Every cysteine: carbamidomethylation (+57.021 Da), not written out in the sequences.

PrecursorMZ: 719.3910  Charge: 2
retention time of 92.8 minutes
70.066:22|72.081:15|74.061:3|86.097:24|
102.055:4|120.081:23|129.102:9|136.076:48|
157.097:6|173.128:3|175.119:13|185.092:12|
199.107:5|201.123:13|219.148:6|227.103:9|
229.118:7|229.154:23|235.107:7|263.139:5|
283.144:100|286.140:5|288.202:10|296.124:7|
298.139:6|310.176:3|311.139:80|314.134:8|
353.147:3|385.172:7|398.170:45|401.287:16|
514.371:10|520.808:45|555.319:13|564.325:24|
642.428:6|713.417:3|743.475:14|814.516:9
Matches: {"YFSPEATQIILR": "near certain"}
PTMs: none | Formula: C67H104N16O19 | Calculated mass: 1436.7664 Da | Explained intensity: 86% | Backbone bonds with an ion: 9 of 11 | Observed mass: 1436.767 Da
Annotation: 175.12 = y1 +R | 288.20 = y2 +L | 401.29 = y3 +I | 514.37 = y4 +I | 642.43 = y5 +Q | 743.48 = y6 +T | 814.52 = y7 +A | 520.81 = y9^2 +PE | 564.33 = y10^2 +S | 311.14 = b2 +YF | 398.17 = b3 +S | 555.32 = y10-18^2 | 283.14 = a2 | 157.10 = internal-SP-28 | 185.09 = internal-SP | 199.11 = internal-PE-28 | 227.10 = internal-PE | 235.11 = internal-FS | 296.12 = internal-SPE-18 | 298.14 = internal-PEA | 314.13 = internal-SPE | 385.17 = internal-SPEA | 70.07 = imm. P | 74.06 = imm. T | 86.10 = imm. L/I | 102.06 = imm. E | 120.08 = imm. F | 136.08 = imm. Y

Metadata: The specimen is from Cryptococcus neoformans VNI. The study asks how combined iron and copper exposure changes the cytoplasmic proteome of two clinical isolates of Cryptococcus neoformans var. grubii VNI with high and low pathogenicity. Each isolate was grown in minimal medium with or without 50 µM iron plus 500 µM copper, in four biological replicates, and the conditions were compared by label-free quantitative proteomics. Conditions of this sample: strain: clinical isolate 2807 (VNI); material: cytoplasmic protein extract of yeast cells; medium: minimal medium. For digestion, trypsin was used. Instrument: Q Exactive HF.